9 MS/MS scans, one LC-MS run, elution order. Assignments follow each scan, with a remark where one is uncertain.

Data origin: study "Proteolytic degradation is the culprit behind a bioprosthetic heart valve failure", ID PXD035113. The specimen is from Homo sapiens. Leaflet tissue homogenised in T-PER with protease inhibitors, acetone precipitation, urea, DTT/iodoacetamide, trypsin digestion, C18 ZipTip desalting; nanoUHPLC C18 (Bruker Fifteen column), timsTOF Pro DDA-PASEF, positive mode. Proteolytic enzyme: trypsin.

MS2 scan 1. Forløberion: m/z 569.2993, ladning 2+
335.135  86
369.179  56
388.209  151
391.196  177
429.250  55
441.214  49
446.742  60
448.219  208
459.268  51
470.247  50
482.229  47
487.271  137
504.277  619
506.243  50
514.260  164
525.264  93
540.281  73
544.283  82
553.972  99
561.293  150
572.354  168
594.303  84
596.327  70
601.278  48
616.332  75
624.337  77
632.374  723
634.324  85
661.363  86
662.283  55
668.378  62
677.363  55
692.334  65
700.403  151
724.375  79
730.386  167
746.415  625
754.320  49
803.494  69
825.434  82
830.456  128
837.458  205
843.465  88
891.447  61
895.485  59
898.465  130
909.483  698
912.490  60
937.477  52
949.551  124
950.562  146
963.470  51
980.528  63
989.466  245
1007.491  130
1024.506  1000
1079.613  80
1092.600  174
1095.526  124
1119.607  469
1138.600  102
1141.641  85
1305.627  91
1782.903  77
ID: LN[+0.9840]YNKLTDR - 0.99
Assigned peaks: 391.196 y3+, 504.277 y4+, 632.374 y5+, 746.415 y6+, 909.483 y7+, 1024.506 y8+, 634.324 b5+, 963.470 b8+, 1007.491 y8-NH3+, 730.386 b6-NH3+, 830.456 b7-H2O+

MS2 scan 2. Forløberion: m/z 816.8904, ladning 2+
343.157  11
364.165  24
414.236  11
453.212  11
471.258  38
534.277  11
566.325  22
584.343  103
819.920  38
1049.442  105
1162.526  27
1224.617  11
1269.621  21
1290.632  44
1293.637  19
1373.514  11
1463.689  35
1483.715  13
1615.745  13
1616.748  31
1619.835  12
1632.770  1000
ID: AVGDKLPEC[+57.0215]EAVC[+57.0215]GK - 0.90
Assigned peaks: 364.165 y3+, 534.277 y5+, 1049.442 y9+, 1162.526 y10+, 1290.632 y11+, 471.258 b5+, 584.343 b6+, 1269.621 b12+, 1632.770 p+, 414.236 int. GDKL

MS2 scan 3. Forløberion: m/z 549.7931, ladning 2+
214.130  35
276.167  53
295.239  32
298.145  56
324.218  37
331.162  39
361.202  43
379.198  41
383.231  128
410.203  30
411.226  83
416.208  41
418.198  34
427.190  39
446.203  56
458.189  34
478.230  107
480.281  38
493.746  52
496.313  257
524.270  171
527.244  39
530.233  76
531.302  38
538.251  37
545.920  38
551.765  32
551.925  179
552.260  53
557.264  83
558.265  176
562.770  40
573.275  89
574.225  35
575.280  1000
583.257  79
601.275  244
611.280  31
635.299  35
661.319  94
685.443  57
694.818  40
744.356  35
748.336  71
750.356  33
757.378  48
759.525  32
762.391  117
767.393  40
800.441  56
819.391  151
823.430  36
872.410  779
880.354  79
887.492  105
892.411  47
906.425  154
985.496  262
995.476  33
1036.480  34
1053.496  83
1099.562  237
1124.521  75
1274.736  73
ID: LLDS[-18.0106]LPSDTR - 0.85
Assigned peaks: 276.167 y2+, 478.230 y4+, 575.280 y5+, 757.378 y7+, 379.198 y7++, 872.410 y8+, 985.496 y9+, 411.226 b4+, 823.430 b8+, 557.264 y5-H2O+, 383.231 a4+

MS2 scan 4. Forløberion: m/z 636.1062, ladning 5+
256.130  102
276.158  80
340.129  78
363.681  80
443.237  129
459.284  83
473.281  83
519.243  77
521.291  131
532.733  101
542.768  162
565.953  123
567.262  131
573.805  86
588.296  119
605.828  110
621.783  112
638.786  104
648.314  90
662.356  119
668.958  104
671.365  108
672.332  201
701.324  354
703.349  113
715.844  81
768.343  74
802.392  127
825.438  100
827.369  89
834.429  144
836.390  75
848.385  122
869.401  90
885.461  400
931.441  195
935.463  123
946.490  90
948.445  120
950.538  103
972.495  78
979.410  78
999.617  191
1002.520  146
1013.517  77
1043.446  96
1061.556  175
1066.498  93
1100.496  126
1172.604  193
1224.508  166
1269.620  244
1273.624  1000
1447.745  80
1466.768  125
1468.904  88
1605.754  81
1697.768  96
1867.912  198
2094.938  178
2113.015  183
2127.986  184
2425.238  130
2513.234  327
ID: LYHSEAFTVNFGDTEEAKKQIN[+0.9840]DYVEK - 0.80
Assigned peaks: 276.158 y2+, 768.343 y6+, 565.953 y14+++, 1867.912 y16+, 672.332 y17+++, 701.324 b6+, 848.385 b7+, 1447.745 y12-H2O+, 931.441 b8-H2O+

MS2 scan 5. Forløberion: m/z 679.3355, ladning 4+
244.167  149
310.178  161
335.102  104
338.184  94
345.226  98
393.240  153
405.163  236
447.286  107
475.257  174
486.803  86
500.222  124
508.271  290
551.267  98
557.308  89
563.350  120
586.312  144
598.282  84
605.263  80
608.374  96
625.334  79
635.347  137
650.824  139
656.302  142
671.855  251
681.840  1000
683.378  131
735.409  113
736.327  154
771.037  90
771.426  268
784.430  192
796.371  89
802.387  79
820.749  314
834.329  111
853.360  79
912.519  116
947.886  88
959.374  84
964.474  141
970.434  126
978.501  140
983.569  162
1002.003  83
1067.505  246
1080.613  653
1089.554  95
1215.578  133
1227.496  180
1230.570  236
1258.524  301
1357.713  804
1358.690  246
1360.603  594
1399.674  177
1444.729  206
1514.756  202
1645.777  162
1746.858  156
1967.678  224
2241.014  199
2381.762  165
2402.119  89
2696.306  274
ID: C[+57.0215]PFPSRPDN[-17.0265]GFVNYPAKPTLYYK - 0.35
Assigned peaks: 310.178 y2+, 586.312 y4+, 784.430 y6+, 912.519 y7+, 983.569 y8+, 1080.613 y9+, 1357.713 y11+, 405.163 b3+, 1258.524 b11+, 736.327 b13++, 802.387 b21+++, 475.257 int. PTLY

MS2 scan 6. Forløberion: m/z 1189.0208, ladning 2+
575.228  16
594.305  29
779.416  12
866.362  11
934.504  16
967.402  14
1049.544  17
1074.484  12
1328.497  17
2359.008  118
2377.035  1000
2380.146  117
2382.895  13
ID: AGMEWYQTC[+57.0215]SNN[+0.9840]GLVAGFQSR - 0.90
Assigned peaks: 594.305 y5+, 934.504 y9+, 1049.544 y10+, 575.228 b5+, 866.362 b7+, 967.402 b8+, 1328.497 b11+, 2377.035 p+

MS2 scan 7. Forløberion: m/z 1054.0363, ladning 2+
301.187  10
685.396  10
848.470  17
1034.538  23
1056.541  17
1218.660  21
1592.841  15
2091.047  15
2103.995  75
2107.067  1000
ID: ASQSIN[+0.9840]TWLAWYQQKPGK - 0.55 or ASQ[+0.9840]SINTWLAWYQQKPGK - 0.20 or ASQSINTWLAWYQQKPGK selected as M+1 - 0.05
Assigned peaks, assuming the first: 301.187 y3+, 685.396 y6+, 848.470 y7+, 1034.538 y8+, 1218.660 y10+, 2107.067 p+

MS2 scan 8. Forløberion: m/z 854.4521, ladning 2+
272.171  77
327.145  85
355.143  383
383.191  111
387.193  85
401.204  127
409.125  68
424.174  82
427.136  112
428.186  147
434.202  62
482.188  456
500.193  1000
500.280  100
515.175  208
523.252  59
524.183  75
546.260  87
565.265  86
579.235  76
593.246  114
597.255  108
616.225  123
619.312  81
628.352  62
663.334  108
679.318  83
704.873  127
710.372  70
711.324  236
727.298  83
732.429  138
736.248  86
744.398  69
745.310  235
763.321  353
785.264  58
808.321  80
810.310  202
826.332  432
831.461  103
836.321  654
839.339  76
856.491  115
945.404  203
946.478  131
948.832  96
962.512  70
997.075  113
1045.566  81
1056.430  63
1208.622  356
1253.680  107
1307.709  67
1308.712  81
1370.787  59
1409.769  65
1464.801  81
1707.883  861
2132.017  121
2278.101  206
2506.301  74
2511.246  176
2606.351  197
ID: DLATVYVDVLK[+57.0215]DSGR - 0.35
Assigned peaks: 434.202 y4+, 619.312 y5+, 831.461 y7+, 946.478 y8+, 1045.566 y9+, 1208.622 y10+, 1307.709 y11+, 704.873 y12++, 401.204 b4+, 500.280 b5+, 663.334 b6+, 383.191 b4-H2O+, 744.398 b7-H2O+, 1707.883 p+, 1308.712 y11+ isotope

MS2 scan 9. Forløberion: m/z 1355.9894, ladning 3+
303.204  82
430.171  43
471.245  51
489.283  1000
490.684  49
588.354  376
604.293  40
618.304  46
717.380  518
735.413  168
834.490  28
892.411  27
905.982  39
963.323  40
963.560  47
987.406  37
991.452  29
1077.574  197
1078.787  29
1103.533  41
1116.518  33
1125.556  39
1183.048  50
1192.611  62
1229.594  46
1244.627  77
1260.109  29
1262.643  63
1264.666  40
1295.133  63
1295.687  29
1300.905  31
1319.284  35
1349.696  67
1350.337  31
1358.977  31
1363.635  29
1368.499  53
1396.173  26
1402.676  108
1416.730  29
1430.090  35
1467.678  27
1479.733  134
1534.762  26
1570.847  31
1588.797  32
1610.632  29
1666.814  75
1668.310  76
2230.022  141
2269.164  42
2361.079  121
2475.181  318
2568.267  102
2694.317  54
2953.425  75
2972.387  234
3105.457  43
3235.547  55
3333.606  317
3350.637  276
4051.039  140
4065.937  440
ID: FVIEEVPGELMQ[-17.0265]EDLATDDVM[+15.9949]LLDTWDQVFVWVGK - 0.35
Assigned peaks: 303.204 y3+, 489.283 y4+, 588.354 y5+, 735.413 y6+, 834.490 y7+, 1077.574 y9+, 1479.733 y12+, 717.380 b6+, 1244.627 b11+, 2361.079 b21+, 1402.676 y24-H2O++, 1467.678 b13-NH3+, 2972.387 b26-NH3+, 4065.937 p+, 430.171 int. WDQ, 471.245 int. VIEE